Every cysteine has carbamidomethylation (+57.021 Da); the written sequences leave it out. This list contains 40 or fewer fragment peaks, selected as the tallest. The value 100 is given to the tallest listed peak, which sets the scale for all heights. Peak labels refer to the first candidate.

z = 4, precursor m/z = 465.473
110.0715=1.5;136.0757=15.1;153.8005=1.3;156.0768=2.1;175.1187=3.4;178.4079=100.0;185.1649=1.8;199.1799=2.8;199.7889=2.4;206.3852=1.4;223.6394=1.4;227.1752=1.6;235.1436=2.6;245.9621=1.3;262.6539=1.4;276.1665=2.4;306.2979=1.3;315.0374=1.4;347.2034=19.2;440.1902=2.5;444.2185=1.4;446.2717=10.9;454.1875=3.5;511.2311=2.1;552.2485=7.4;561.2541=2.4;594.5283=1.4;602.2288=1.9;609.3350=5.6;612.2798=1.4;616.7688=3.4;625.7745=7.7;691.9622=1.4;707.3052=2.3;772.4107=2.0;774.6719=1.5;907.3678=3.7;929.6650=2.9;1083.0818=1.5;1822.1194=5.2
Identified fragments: [(110.07, "imm H"), (136.08, "imm Y"), (175.12, "y(1)"), (223.64, "y(4)^2"), (276.17, "y(2)"), (347.20, "y(3)"), (446.27, "y(4)"), (454.19, "b(8)^2"), (552.25, "b(10)-H2O^2"), (561.25, "b(10)^2"), (602.23, "b(5)"), (609.34, "y(5)"), (616.77, "b(11)-H2O^2"), (625.77, "b(11)^2"), (707.31, "b(12)^2"), (907.37, "b(8)")]
Interpretation: PDHDHTGFLTEYVATR - 99%
Mods: none
Formula: C82H119N23O27
Explained intensity: 39%
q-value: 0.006
Organism: Homo sapiens
Peptide ends: one end was not made by the enzyme

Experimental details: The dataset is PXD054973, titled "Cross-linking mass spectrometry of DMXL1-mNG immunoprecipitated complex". Species sampled: Homo sapiens. Digestion: trypsin. Note that the data were acquired on Orbitrap Fusion Lumos with HCD fragmentation.